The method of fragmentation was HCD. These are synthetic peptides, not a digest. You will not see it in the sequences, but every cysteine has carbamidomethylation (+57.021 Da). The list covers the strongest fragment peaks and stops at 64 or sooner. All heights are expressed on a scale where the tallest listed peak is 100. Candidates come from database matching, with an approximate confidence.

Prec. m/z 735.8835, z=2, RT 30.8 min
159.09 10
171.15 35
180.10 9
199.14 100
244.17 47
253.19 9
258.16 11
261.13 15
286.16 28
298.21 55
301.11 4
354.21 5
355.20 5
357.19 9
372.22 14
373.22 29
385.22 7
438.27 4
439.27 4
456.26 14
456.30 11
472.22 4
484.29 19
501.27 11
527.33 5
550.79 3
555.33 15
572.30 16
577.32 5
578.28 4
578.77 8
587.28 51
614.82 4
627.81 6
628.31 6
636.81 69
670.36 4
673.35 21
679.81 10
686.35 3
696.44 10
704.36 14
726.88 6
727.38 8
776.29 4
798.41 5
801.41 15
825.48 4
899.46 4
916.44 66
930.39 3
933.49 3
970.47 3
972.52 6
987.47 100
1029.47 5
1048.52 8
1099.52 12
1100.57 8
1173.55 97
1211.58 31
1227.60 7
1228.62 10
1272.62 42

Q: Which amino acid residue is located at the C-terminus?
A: Lysine, symbol K.

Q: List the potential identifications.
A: VVVWADQTAEQPK, probability 0.99

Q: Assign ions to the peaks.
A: y2+ = 244.17 | y3+ = 372.22 | y4+ = 501.27 | y5+ = 572.30 | y6+ = 673.35 | y7+ = 801.41 | y8+ = 916.44 | y9+ = 987.47 | y10+ = 1173.55 | y10++ = 587.28 | y11+ = 1272.62 | y11++ = 636.81 | y12++ = 686.35 | b2+ = 199.14 | b3+ = 298.21 | b4+ = 484.29 | b5+ = 555.33 | b6+ = 670.36 | b7+ = 798.41 | b8+ = 899.46 | b11+ = 1227.60 | y3-H2O+ = 354.21 | y3-NH3+ = 355.20 | y10-H2O++ = 578.28 | y10-NH3++ = 578.77 | y11-H2O++ = 627.81 | a2+ = 171.15 | a4+ = 456.30 | a5+ = 527.33 | precursor-H2O++ = 726.88 | precursor-NH3++ = 727.38 | internal-VW-CO = 258.16 | internal-VW = 286.16 | internal-VWA = 357.19 | internal-VVW = 385.22 | internal-VVWA = 456.26 | internal-VWAD = 472.22 | Imm-W = 159.09 | y11-H2O++ isotope = 628.31